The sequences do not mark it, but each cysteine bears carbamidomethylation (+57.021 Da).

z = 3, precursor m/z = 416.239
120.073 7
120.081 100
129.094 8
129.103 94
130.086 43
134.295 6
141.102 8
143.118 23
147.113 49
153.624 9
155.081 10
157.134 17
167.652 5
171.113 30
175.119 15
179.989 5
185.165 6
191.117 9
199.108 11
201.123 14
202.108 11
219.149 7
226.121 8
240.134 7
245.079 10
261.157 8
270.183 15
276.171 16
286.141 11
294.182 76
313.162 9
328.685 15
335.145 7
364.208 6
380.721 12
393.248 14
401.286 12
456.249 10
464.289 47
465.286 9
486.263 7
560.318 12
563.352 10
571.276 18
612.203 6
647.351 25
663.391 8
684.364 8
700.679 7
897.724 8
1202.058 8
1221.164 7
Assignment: PTKEDLVAVFK, very strong
PTMs: none
Elemental formula: C58H95N13O17
Explained intensity: 62%
Cleavages seen: 8 of 10
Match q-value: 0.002
Observed mass: 1245.695 Da
Assigned peaks:
120.081	imm. F
129.103	y1-H2O
294.182	y2
147.113	y1
464.289	y4
130.086	y1-NH3
171.113	a2
571.276	b5
276.171	y2-H2O
270.183	internal VAV
393.248	y3
286.141	b5^2+
199.108	b2
245.079	internal ED
563.352	y5
456.249	b4
684.364	b6

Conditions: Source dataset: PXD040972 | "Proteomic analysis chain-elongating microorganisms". Conditions of this sample: organism: Clostridium kluyveri-dominated enrichment culture; material: cell pellet; medium: mineral medium. The proteins underwent trypsin digestion. Acquisition: HCD on Q Exactive.